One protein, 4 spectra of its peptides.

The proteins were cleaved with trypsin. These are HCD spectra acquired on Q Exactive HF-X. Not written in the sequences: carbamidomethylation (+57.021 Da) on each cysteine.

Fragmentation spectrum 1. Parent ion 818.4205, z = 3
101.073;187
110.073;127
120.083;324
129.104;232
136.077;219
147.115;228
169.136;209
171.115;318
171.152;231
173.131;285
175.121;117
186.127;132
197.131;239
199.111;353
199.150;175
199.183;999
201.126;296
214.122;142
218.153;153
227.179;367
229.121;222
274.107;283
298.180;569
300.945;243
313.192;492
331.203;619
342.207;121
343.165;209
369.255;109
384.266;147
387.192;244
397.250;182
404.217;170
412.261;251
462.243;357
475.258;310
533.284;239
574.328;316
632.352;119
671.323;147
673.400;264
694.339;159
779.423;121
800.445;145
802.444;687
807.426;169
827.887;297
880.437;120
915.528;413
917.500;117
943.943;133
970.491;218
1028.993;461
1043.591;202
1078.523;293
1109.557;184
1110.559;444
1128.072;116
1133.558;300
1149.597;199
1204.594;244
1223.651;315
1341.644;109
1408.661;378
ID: LDNFFDKVESSQQIEVVAGEAK
Estimated confidence: almost certain
Other possibilities: n/a
Explained peaks: 802.444 [y8] | 915.528 [y9] | 120.083 [immonium F] | 574.328 [y6] | 475.258 [y5] | 201.126 [a2] | 673.400 [y7] | 387.192 [y4-NH3] | 129.104 [y1-H2O] | 147.115 [y1] | 229.121 [b2] | 343.165 [b3] | 1043.591 [y10] | 101.073 [immonium Q] | 1109.557 [b20-H2O^2] | 404.217 [y4] | 218.153 [y2] | 342.207 [IEV internal] | 880.437 [b7]

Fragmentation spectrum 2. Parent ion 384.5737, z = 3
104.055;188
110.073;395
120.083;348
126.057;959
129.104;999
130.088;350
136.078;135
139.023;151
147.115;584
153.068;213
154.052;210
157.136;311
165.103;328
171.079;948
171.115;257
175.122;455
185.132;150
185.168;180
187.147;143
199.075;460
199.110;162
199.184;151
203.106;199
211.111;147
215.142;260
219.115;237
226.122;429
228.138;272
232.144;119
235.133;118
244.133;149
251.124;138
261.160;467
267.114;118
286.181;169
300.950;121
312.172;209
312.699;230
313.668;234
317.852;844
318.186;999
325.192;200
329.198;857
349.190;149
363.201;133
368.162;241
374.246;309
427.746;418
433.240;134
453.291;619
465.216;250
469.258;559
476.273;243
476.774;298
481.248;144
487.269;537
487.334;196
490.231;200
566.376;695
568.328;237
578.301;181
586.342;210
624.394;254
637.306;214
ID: KPQVLVGTPGR
Estimated confidence: almost certain
Other possibilities: n/a
Explained peaks: 329.198 [y3] | 566.376 [b5] | 453.291 [b4] | 469.258 [y5-H2O] | 487.269 [y5] | 175.122 [y1] | 165.103 [y3^2] | 568.328 [y6-H2O] | 586.342 [y6] | 312.172 [y3-NH3] | 325.192 [PQV internal] | 232.144 [y2] | 235.133 [y5-H2O^2]

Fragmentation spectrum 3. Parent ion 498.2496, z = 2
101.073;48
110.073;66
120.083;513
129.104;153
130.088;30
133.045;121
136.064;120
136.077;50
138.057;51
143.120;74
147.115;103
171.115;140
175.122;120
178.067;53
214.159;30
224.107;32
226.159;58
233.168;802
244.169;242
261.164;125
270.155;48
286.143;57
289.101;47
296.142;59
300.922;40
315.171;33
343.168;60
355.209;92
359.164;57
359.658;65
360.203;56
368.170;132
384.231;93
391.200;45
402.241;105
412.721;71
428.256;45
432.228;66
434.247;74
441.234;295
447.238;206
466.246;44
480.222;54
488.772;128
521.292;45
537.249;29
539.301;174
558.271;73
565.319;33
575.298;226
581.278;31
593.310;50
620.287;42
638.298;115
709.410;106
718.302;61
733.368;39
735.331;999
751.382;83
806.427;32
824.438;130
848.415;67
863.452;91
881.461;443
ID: FICQSANR
Estimated confidence: almost certain
Other possibilities: n/a
Explained peaks: 735.331 [y6] | 233.168 [a2] | 120.083 [immonium F] | 575.298 [y5] | 447.238 [y4] | 368.170 [y6^2] | 261.164 [b2] | 133.045 [immonium C(cam)] | 175.122 [y1] | 558.271 [y5-NH3] | 848.415 [y7] | 359.658 [y6-NH3^2] | 718.302 [y6-NH3] | 359.164 [y6-H2O^2] | 360.203 [y3] | 101.073 [immonium Q] | 289.101 [CQ internal]

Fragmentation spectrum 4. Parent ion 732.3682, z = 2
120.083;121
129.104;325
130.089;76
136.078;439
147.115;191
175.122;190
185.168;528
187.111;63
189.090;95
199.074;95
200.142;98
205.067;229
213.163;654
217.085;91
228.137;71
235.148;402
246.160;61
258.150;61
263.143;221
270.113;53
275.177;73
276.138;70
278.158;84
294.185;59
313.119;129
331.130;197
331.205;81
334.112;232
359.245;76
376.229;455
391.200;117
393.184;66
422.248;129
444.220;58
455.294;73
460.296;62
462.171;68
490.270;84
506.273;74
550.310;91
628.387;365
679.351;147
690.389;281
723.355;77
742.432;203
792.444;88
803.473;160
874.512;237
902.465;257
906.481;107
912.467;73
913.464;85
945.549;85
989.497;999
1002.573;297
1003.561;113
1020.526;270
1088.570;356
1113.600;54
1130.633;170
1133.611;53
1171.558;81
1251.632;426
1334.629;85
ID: M(ox)GEQGAAISLVTDR
Estimated confidence: highly likely
Other possibilities: DTNLNNLEQFQK, less likely
The fragments do not clearly separate these candidates.
Explained peaks under the best match: 1002.573 [y10] | 690.389 [y6] | 874.512 [y8] | 334.112 [b3] | 205.067 [b2] | 175.122 [y1] | 1130.633 [y11] | 803.473 [y7] | 391.200 [y3] | 945.549 [y9] | 490.270 [y4] | 462.171 [b4] | 1113.600 [y11-NH3] | 270.113 [b3-CH4SO]
Another precursor seems to contribute: IVYVSCNPATLAR (2+), giving 213.163 [b2] | 246.160 [y2] | 359.245 [y3] | 376.229 [b3] | 460.296 [y4] | 628.387 [y6] | 742.432 [y7] | 902.465 [y8] | 989.497 [y9] | 1088.570 [y10] | 1251.632 [y11]

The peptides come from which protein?
ATP-dependent helicase (BTBSAS_10292, A0A1D2L254, Brochothrix thermosphacta).

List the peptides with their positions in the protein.
KPQVLVGTPGR (115-125), FICQSANR (162-169), LDNFFDKVESSQQIEVVAGEAK (184-205), MGEQGAAISLVTDR (328-341).

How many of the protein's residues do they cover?
Residues covered: 55; residues in the protein: 374; coverage: 15%.